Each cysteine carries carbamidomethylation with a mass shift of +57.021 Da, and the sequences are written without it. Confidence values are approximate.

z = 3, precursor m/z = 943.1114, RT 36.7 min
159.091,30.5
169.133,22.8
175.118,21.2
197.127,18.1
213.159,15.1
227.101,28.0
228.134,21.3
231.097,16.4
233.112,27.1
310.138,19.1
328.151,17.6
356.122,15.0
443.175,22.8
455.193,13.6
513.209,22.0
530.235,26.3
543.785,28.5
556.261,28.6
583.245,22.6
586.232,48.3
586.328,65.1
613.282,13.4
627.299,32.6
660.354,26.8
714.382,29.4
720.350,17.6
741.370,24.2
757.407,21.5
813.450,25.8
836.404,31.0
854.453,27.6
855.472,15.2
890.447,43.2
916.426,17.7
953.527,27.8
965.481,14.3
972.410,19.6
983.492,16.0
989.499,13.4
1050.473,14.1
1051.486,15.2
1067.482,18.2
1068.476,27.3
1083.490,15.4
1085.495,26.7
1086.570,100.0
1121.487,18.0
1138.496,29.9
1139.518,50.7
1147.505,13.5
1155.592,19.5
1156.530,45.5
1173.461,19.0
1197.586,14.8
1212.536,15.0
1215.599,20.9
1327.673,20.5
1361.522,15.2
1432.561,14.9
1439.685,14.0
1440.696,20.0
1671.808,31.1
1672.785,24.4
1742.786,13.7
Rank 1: ANWGTPTDEIAPETEEPVTEGEKIVD - 0.90
Modifications: none
Molecular formula: C122H187N29O48
Share of listed intensity explained: 59%
Cleavages seen: 11 of 25
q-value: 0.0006
Stretches of unproven order: A1-T5, T7-E9, P12-E15, T19-E20, G21-I24, V25-D26
Peaks accounted for: {"y10": 1086.570, "b11-NH3": 1139.518, "internal-PETEE": 586.232, "b11": 1156.530, "y8": 890.447, "b6": 627.299, "y15": 1671.808, "y15++": 836.404, "imm W": 159.091, "b11-H2O": 1138.496, "internal-PTDEI": 556.261, "y10++": 543.785, "internal-PE": 227.101, "b10-NH3": 1068.476, "y2": 233.112, "y6": 660.354, "b10": 1085.495, "b5": 530.235, "internal-PTDE": 443.175, "internal-PV-CO": 169.133, "b5-NH3": 513.209, "y11": 1215.599, "b9": 972.410, "internal-PET-H2O": 310.138, "b10-H2O": 1067.482, "internal-PV": 197.127, "internal-PET": 328.151, "internal-ET": 231.097, "internal-IV": 213.159, "y11-H2O": 1197.586, "internal-PVTEGE": 613.282, "y9": 989.499}

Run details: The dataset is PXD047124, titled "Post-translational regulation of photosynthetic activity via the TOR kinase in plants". Sample species: Nicotiana benthamiana. Sample conditions: material: leaf; treatment: vehicle (DMSO). Enzyme used for proteolysis: trypsin. Recorded with HCD fragmentation (instrument: Q Exactive).